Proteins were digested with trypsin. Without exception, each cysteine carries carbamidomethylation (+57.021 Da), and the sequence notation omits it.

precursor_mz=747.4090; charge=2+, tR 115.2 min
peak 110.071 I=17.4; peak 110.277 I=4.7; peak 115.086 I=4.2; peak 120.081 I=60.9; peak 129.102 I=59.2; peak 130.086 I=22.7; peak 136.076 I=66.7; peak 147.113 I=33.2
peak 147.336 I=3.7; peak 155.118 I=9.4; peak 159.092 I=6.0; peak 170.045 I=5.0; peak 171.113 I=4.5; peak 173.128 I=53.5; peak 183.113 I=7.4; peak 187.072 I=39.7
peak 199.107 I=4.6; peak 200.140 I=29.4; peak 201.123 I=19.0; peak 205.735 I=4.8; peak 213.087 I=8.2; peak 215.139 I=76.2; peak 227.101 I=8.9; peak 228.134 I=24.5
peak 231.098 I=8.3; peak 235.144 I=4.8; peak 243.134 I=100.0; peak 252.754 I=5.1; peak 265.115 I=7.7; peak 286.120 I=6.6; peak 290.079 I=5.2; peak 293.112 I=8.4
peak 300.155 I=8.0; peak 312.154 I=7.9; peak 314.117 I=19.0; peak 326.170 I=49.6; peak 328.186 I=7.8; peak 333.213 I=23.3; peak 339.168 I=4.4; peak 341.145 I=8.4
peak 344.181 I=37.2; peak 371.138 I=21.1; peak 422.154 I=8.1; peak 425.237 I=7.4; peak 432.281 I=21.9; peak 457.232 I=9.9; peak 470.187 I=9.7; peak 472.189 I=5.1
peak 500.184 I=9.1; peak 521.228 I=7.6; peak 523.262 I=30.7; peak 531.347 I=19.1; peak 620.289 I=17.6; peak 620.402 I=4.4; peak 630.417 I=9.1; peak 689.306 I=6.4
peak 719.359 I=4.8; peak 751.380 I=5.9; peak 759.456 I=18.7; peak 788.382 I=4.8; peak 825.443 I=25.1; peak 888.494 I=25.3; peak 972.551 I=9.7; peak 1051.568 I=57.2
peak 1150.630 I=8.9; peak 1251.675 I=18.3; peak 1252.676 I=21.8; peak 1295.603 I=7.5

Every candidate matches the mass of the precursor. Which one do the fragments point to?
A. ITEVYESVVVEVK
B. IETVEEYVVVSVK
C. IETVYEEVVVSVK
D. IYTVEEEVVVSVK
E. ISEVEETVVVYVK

Choice C (IETVYEEVVVSVK).

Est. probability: 99%
Peak labels:
* 147.113 = y1+
* 333.213 = y3+
* 432.281 = y4+
* 531.347 = y5+
* 630.417 = y6+
* 759.456 = y7+
* 888.494 = y8+
* 1051.568 = y9+
* 1150.630 = y10+
* 1251.675 = y11+
* 243.134 = b2+
* 344.181 = b3+
* 129.102 = y1-H2O+
* 130.086 = y1-NH3+
* 326.170 = b3-H2O+
* 425.237 = b4-H2O+
* 215.139 = a2+
* 173.128 = int. TV-CO
* 183.113 = int. TV-H2O
* 201.123 = int. TV
* 213.087 = int. ET-H2O
* 231.098 = int. ET
* 265.115 = int. YE-CO
* 293.112 = int. YE
* 328.186 = int. EVV
* 422.154 = int. YEE
* 457.232 = int. EEVV
* 136.076 = immonium Y
* 1252.676 = y11+ M+1